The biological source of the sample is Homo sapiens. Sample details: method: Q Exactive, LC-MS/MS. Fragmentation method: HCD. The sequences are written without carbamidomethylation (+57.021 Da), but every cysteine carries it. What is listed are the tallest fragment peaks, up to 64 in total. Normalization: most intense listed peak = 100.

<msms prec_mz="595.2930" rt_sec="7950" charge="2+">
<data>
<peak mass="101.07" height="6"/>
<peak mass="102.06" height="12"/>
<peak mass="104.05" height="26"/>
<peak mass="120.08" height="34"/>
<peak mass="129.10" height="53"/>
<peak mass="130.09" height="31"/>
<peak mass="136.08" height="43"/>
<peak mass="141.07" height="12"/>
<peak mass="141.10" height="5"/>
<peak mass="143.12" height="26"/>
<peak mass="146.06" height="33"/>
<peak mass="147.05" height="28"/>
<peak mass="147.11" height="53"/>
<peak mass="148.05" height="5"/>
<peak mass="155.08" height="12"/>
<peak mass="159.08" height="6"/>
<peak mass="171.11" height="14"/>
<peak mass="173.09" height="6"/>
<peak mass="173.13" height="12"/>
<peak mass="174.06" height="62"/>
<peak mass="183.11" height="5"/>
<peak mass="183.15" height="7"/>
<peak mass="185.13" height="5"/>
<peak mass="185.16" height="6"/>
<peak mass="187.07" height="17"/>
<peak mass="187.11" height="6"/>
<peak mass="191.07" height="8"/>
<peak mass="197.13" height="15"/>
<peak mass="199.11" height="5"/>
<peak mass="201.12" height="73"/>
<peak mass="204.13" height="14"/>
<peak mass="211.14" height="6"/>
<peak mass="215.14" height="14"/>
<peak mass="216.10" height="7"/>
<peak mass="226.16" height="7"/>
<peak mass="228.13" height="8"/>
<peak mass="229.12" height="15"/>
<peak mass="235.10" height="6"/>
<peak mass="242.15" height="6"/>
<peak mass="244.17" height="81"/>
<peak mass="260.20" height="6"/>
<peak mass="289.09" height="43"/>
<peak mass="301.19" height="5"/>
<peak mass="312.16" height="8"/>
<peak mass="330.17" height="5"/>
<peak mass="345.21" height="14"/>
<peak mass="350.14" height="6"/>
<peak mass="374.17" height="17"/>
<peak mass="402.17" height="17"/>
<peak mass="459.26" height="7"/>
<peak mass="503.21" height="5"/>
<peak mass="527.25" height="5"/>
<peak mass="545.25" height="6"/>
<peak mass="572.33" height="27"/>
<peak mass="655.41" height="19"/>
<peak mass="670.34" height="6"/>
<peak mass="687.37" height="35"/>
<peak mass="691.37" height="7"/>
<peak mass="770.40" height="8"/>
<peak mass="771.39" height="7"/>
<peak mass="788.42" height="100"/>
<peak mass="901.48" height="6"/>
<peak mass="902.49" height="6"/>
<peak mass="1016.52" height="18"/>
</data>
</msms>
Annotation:
y1: 147.11
y2: 244.17
y3: 345.21
y4: 459.26
y5: 572.33
y6: 687.37
y7: 788.42
y9: 1016.52
b1: 174.06
b2: 289.09
b3: 402.17
b4: 503.21
y1-H2O: 129.10
y1-NH3: 130.09
y2-H2O: 226.16
y6-NH3: 670.34
y7-H2O: 770.40
y7-NH3: 771.39
a1: 146.06
a3: 374.17
internal TP-CO: 171.11
internal IT-H2O: 197.13
internal TP: 199.11
internal DI-CO: 201.12
internal IT: 215.14
internal NT: 216.10
internal IN: 228.13
internal DI: 229.12
internal DIT-H2O: 312.16
internal DIT: 330.17
imm M: 104.05
Assignment: [Acetyl]-MDITDINTPK
Posterior probability: 99%
Mods: acetylation on the N-terminus
Formula: C50H84N12O19S
Calculated monoisotopic mass: 1188.5696 Da
Intensity explained: 69%
Bonds covered: 9 of 9
Observed mass: 1188.571 Da
Residues the ladder does not order: none